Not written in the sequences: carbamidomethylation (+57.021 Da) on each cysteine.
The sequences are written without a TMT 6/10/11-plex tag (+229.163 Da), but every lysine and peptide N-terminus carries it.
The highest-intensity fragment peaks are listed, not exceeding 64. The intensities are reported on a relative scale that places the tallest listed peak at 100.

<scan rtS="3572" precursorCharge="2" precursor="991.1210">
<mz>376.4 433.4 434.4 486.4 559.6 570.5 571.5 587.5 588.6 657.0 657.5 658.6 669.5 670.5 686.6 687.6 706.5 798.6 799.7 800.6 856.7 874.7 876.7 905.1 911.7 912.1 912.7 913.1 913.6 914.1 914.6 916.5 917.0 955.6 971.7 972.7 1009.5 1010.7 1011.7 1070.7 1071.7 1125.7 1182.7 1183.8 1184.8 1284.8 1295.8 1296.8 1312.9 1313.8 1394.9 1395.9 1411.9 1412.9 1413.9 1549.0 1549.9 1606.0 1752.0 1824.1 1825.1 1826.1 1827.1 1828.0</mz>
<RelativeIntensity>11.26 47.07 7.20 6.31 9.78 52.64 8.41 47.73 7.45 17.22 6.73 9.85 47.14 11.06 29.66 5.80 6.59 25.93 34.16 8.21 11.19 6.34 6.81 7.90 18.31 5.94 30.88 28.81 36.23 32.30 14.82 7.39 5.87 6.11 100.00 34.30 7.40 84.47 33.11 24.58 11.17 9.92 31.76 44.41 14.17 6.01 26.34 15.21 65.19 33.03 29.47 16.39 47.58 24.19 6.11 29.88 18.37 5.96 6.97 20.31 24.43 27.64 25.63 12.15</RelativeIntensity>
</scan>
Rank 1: KVLGDVIEVHGK
Assignment confidence: almost certain, 99%
Close rivals: none close
Mods: only the fixed ones | Share of listed intensity explained: 76% | Bonds covered: 11 of 11 | Measured neutral mass: 1980.227 Da | Specificity: one end was not made by the enzyme
Assigned peaks:
971.7: b5
1010.7: y7
1312.9: b8
570.5: y3
587.5: b1
1411.9: b9
669.5: y4 or b2-NH3
433.4: y2
1183.8: b7
972.7: b5 isotope
799.7: b3
1011.7: y7 isotope
1313.8: b8 isotope
1182.7: y9
1549.0: b10
686.6: b2
1394.9: y11
1295.8: y10
798.6: y5
1070.7: b6
1412.9: b9 isotope
1549.9: b10 isotope
911.7: y6
657.0: b8^2
1395.9: y11 isotope
1296.8: y10 isotope
1184.8: b7 isotope
376.4: y1
856.7: b4
1071.7: b6 isotope
1125.7: y8
658.6: a2
559.6: a1
571.5: y3 isotope
800.6: b3 isotope
588.6: b1 isotope
434.4: y2 isotope
706.5: b9^2
1284.8: a8
1606.0: b11
687.6: b2 isotope

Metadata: Organisms in this study: Homo sapiens and Bos taurus. Sample conditions: material: eye lens; extract: tryptic peptides, high-pH reversed-phase fraction; fraction: 4. enzyme=trypsin. Instrument used: Orbitrap Fusion Lumos. Fragmentation used: CID. MS2 resolution: low (0.5 m/z tolerance).